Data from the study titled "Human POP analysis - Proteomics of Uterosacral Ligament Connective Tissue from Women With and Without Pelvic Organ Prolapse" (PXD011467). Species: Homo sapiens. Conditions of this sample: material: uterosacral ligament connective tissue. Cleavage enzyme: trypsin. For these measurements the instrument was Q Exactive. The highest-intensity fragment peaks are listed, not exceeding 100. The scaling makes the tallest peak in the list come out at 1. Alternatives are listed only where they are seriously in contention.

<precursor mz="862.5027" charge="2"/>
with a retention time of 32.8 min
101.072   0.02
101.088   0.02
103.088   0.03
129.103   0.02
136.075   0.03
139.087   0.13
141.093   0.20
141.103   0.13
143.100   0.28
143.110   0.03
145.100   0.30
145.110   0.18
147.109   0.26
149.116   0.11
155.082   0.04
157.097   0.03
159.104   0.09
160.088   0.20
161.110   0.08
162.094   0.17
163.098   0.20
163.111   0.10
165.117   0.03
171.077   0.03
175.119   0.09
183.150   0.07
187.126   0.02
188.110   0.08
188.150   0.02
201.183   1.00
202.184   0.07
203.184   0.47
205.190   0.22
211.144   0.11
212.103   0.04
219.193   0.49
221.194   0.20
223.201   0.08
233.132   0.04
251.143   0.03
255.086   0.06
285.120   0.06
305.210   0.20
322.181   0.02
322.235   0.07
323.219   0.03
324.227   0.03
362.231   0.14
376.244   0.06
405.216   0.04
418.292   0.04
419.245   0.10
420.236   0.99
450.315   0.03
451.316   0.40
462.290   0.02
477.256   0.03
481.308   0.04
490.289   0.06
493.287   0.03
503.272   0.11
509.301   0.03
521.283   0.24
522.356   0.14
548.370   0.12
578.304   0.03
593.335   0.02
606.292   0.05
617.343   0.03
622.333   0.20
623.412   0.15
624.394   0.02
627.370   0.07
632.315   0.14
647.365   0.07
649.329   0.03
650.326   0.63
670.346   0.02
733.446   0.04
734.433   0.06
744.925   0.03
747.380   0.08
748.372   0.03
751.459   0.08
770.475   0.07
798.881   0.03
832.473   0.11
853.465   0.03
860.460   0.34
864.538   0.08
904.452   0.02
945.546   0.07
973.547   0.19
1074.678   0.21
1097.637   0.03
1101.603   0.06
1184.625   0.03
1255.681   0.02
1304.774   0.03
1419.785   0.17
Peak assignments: 451.316 (y1), 522.356 (y2), 623.412 (y3), 751.459 (y4), 864.538 (y5), 1074.678 (y7), 1304.774 (y9), 420.236 (b1), 521.283 (b2), 650.326 (b3), 747.380 (b4), 860.460 (b5), 973.547 (b6), 1101.603 (b7), 733.446 (y4-H2O), 734.433 (y4-NH3), 503.272 (b2-H2O), 632.315 (b3-H2O), 1184.625 (b8-H2O), 1255.681 (b9-H2O), 493.287 (a2), 622.333 (a3), 832.473 (a5), 945.546 (a6), 324.227 (int. PLI), 101.072 (Imm-Q), 305.210 (tag ion)
Proposed peptide: (itraq8)-DTEPLIQTAK(itraq8)
Posterior probability: 0.99
PTMs: an iTRAQ 8-plex tag on the N-terminus and an iTRAQ 8-plex tag on K10
Molecular formula: C62[13C]14H130N18[15N]2O24
Calculated monoisotopic mass: 1722.9977 Da
Error: -4.0 ppm
Bonds covered: 9 of 9
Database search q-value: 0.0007
Protein's organism: Homo sapiens
Observed mass: 1722.991 Da
Order not shown by the fragments: none